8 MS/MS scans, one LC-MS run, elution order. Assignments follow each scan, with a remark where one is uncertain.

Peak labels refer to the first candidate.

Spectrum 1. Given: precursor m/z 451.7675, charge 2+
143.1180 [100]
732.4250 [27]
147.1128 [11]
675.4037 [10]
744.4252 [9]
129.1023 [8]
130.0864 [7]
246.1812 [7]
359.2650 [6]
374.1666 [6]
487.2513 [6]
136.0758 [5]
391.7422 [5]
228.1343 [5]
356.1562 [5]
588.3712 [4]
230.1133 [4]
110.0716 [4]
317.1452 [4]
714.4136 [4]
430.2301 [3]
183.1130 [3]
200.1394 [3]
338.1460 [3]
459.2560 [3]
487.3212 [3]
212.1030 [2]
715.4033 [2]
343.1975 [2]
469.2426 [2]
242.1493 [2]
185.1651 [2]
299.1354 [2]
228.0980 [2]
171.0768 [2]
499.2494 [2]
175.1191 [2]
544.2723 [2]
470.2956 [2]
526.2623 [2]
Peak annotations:
* 147.1128 = y1
* 246.1812 = y2
* 359.2650 = y3
* 487.3212 = y4
* 588.3712 = y5
* 675.4037 = y6
* 732.4250 = y7
* 228.1343 = b2
* 544.2723 = b5
* 129.1023 = y1-H2O
* 130.0864 = y1-NH3
* 470.2956 = y4-NH3
* 714.4136 = y7-H2O
* 715.4033 = y7-NH3
* 526.2623 = b5-H2O
* 143.1180 = a1
* 200.1394 = a2
* 212.1030 = int TQ-H2O
* 230.1133 = int TQ
* 242.1493 = int QI
* 299.1354 = int STQ-H2O
* 317.1452 = int STQ
* 343.1975 = int TQI
* 374.1666 = int GSTQ
* 430.2301 = int STQI
Peptide call: [+57.0215]-LGSTQIVK, probability 0.85
Intensity explained: 81%
Cleavages seen: 7 of 7

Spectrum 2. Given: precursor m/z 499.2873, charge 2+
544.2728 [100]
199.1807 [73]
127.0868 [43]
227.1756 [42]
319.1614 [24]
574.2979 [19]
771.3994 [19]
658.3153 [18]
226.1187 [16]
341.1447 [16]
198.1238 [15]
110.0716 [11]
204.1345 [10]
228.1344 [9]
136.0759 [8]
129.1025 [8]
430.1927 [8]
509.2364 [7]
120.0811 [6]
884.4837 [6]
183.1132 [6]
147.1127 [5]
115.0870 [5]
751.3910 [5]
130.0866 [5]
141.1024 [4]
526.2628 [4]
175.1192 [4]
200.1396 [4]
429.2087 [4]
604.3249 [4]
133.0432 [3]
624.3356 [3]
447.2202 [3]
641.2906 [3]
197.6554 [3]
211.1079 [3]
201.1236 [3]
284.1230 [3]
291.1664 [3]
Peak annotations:
* 147.1127 = y1
* 319.1614 = y2
* 447.2202 = y3
* 544.2728 = y4
* 658.3153 = y5
* 771.3994 = y6
* 884.4837 = y7
* 227.1756 = b2
* 129.1025 = y1-H2O
* 130.0866 = y1-NH3
* 429.2087 = y3-H2O
* 430.1927 = y3-NH3
* 526.2628 = y4-H2O
* 641.2906 = y5-NH3
* 199.1807 = a2
* 198.1238 = int PQ-CO
* 200.1396 = int LN-CO
* 226.1187 = int PQ
* 228.1344 = int LN
Peptide call: ILLNPQD[+57.0215]K, probability 0.75

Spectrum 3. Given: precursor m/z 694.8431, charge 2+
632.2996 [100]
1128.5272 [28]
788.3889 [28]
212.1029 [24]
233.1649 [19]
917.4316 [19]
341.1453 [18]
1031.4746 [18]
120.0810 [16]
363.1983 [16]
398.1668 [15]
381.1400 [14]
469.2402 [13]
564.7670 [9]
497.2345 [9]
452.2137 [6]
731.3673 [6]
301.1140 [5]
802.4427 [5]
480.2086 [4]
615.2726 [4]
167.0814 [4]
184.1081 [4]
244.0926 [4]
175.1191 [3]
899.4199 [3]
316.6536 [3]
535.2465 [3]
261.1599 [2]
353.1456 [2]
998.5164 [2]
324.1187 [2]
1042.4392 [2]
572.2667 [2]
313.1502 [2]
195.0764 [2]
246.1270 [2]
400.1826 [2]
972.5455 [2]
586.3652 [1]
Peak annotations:
* 175.1191 = y1
* 363.1983 = y3
* 535.2465 = y5
* 632.2996 = y6
* 316.6536 = y6^2+
* 731.3673 = y7
* 788.3889 = y8
* 917.4316 = y9
* 1031.4746 = y10
* 1128.5272 = y11
* 564.7670 = y11^2+
* 261.1599 = b2
* 615.2726 = y6-NH3
* 899.4199 = y9-H2O
* 233.1649 = a2
* 184.1081 = int PN-CO
* 212.1029 = int PN
* 244.0926 = int NE
* 301.1140 = int NEG
* 341.1453 = int PNE
* 398.1668 = int PNEG
* 400.1826 = int NEGV
* 497.2345 = int PNEGV
* 120.0810 = immonium F
Peptide call: FIPNEGVPGDSTR, probability 0.99
Intensity explained: 85%
Cleavages seen: 9 of 12
Termini: one end was not made by the enzyme

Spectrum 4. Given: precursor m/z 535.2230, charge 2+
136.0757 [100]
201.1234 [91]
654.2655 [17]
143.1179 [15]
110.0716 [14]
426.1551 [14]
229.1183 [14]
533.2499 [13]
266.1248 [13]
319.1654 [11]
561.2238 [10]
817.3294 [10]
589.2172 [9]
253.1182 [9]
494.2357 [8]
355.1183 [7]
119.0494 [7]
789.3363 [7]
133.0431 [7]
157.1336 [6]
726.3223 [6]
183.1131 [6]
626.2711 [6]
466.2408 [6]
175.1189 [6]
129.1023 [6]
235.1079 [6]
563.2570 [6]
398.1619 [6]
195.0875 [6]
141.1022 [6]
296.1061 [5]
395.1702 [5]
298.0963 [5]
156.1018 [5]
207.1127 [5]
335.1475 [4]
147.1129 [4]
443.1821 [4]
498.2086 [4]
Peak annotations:
* 253.1182 = y2
* 229.1183 = b2
* 494.2357 = b5
* 654.2655 = b6
* 817.3294 = b7
* 235.1079 = y2-H2O
* 201.1234 = a2
* 466.2408 = a5
* 626.2711 = a6
* 789.3363 = a7
* 195.0875 = int GH
* 266.1248 = int AGH
* 298.0963 = int HC[+57.0215]
* 355.1183 = int GHC[+57.0215]
* 426.1551 = int AGHC[+57.0215]
* 110.0716 = immonium H
* 133.0431 = immonium C(cam)
* 136.0757 = immonium Y
Peptide call: DLAGHC[+57.0215]YYA, probability 0.60

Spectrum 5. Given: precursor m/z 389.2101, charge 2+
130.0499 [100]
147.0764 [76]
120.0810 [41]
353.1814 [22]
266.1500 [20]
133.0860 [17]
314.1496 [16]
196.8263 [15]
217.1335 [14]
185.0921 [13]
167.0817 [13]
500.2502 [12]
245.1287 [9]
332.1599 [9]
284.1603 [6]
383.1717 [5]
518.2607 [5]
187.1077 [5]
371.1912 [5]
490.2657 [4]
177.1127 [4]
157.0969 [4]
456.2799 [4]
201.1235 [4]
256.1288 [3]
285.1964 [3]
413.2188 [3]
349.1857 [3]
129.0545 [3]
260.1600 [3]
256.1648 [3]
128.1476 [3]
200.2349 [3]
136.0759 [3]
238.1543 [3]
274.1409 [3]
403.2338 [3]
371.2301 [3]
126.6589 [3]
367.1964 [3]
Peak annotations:
* 147.0764 = y1
* 260.1600 = y2
* 245.1287 = b2
* 332.1599 = b3
* 518.2607 = b5
* 130.0499 = y1-NH3
* 314.1496 = b3-H2O
* 413.2188 = b4-H2O
* 500.2502 = b5-H2O
* 217.1335 = a2
* 490.2657 = a5
* 157.0969 = int PS-CO
* 167.0817 = int PS-H2O
* 185.0921 = int PS
* 187.1077 = int SV
* 201.1235 = int SL
* 256.1288 = int SVS-H2O
* 266.1500 = int PSV-H2O
* 274.1409 = int SVS
* 284.1603 = int PSV
* 371.1912 = int PSVS
* 120.0810 = immonium F
Peptide call: FPSVSLQ, probability 0.90
Intensity explained: 78%
Cleavages seen: 4 of 6
Termini: one end was not made by the enzyme

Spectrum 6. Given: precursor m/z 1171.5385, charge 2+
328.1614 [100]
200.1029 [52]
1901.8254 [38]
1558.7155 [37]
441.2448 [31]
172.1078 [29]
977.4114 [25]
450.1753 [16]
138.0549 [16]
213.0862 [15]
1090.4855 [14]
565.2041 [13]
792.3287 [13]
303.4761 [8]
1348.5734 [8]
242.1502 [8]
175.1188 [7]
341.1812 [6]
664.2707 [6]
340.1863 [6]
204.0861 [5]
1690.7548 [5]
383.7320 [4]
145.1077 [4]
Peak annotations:
* 175.1188 = y1
* 450.1753 = y3
* 565.2041 = y4
* 664.2707 = y5
* 792.3287 = y6
* 977.4114 = y8
* 1090.4855 = y9
* 1348.5734 = y11
* 1558.7155 = y13
* 1901.8254 = y16
* 200.1029 = b2
* 328.1614 = b3
* 441.2448 = b4
* 172.1078 = a2
* 213.0862 = int PD
* 242.1502 = int QL
* 340.1863 = int PLE
Peptide call: [+57.0215]-AAQLPDMPLEELGQQVDC[+57.0215]DR, probability 0.70

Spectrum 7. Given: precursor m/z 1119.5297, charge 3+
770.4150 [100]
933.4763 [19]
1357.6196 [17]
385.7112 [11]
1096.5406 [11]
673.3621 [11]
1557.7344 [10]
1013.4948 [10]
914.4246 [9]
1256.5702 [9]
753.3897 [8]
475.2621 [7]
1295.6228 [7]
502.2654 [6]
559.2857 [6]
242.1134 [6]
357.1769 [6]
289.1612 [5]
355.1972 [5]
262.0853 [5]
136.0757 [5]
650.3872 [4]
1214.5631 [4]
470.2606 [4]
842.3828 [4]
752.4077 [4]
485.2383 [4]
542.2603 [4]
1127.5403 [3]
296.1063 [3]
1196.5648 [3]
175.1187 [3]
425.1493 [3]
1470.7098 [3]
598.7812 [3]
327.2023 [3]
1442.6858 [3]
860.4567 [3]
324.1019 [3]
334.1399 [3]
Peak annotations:
* 175.1187 = y1
* 289.1612 = y2
* 475.2621 = y4
* 673.3621 = y6
* 770.4150 = y7
* 385.7112 = y7^2+
* 933.4763 = y8
* 1096.5406 = y9
* 1256.5702 = y10
* 1357.6196 = y11
* 1470.7098 = y12
* 1557.7344 = y13
* 242.1134 = b2
* 355.1972 = b3
* 502.2654 = b4
* 559.2857 = b5
* 914.4246 = b8
* 1013.4948 = b9
* 1127.5403 = b10
* 1214.5631 = b11
* 1442.6858 = b13
* 752.4077 = y7-H2O
* 753.3897 = y7-NH3
* 1196.5648 = b11-H2O
* 1295.6228 = b12-H2O
* 327.2023 = a3
* 262.0853 = int TC[+57.0215]
* 296.1063 = int C[+57.0215]Y-CO
* 324.1019 = int C[+57.0215]Y
* 425.1493 = int TC[+57.0215]Y
* 136.0757 = immonium Y
Peptide call: [+57.0215]-SPIFGPEEVNSVEGNSVSITC[+57.0215]YYPPTSVNR, probability 0.65

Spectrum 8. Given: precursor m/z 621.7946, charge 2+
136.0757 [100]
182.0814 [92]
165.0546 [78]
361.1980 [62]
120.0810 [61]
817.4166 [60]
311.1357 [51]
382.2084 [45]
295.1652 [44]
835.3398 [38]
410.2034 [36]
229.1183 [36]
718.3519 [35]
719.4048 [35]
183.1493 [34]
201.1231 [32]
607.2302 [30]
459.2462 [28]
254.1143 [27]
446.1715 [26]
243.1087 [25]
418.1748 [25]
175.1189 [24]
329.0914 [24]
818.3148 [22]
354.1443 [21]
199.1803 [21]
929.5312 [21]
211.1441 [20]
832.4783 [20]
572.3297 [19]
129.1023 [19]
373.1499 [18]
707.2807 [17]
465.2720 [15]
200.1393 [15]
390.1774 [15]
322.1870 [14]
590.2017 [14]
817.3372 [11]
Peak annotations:
* 182.0814 = y1
* 295.1652 = y2
* 229.1183 = b2
* 446.1715 = b4
* 707.2807 = b6
* 835.3398 = b7
* 817.3372 = b7-H2O
* 818.3148 = b7-NH3
* 201.1231 = a2
* 418.1748 = a4
* 390.1774 = int FNQ
* 120.0810 = immonium F
* 136.0757 = immonium Y
Peptide call: VEGC[+57.0215]FNQLLY, probability 0.99
Intensity explained: 39%
Cleavages seen: 6 of 9
Termini: one end was not made by the enzyme

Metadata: The sample originates from Homo sapiens. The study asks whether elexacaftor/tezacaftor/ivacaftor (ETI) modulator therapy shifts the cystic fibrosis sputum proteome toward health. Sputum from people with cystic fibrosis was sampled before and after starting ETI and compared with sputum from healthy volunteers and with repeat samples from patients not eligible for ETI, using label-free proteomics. Conditions of this sample: material: sputum. The proteins had been digested by trypsin. MS instrument: Q Exactive HF.